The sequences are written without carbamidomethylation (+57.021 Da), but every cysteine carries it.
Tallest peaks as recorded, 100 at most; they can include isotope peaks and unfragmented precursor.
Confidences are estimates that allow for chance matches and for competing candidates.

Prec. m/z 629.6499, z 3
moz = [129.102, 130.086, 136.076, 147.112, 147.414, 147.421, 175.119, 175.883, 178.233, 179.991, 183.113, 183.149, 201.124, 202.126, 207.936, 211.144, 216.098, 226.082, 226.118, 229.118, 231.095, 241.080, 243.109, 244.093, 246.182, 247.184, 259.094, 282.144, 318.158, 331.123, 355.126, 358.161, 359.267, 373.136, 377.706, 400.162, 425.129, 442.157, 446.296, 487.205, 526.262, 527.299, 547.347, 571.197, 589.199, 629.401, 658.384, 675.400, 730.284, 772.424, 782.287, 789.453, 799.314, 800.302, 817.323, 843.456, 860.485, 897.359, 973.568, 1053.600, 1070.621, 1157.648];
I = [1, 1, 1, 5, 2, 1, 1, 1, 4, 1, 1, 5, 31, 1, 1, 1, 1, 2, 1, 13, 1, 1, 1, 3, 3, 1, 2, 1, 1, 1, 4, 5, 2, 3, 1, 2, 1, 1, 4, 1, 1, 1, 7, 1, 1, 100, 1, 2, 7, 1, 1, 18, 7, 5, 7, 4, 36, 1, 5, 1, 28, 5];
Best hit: DLEENESPIANQTSLVK (0.99)
Mods: none | Elemental formula: C79H131N21O32 | Monoisotopic mass: 1885.9269 Da | Precursor mass error: +0.5 ppm | Cleavages seen: 14 of 16
Assignments: 147.11 is y1, 246.18 is y2, 359.27 is y3, 446.30 is y4, 547.35 is y5, 675.40 is y6, 789.45 is y7, 860.49 is y8, 973.57 is y9, 1070.62 is y10, 1157.65 is y11, 229.12 is b2, 358.16 is b3, 487.21 is b4, 730.28 is b6, 817.32 is b7, 129.10 is y1-H2O, 130.09 is y1-NH3, 658.38 is y6-NH3, 772.42 is y7-NH3, 843.46 is y8-NH3, 1053.60 is y10-NH3, 527.30 is y10-NH3^2, 799.31 is b7-H2O, 800.30 is b7-NH3, 897.36 is b8-NH3, 201.12 is a2, 183.15 is PI-CO internal, 211.14 is PI internal, 216.10 is EN-CO internal, 226.08 is EN-H2O internal, 241.08 is EE-H2O internal, 243.11 is NQ internal, 244.09 is EN internal, 259.09 is EE internal, 331.12 is NES internal, 355.13 is EEN-H2O internal, 373.14 is EEN internal, 202.13 is a2 isotope, 247.18 is y2 isotope

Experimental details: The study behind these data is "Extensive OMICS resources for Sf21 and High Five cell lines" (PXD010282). Species listed for the study: Spodoptera frugiperda and Trichoplusia ni. Conditions of this sample: strain: High Five; material: cells; extract: tryptic peptides, high pH reversed-phase prefractionated; method: MaxQuant Andromeda peak list, HCD FTMS. Digestion was done with trypsin. Fragment m/z values are singly charged equivalents where a charge could be assigned, and as recorded otherwise.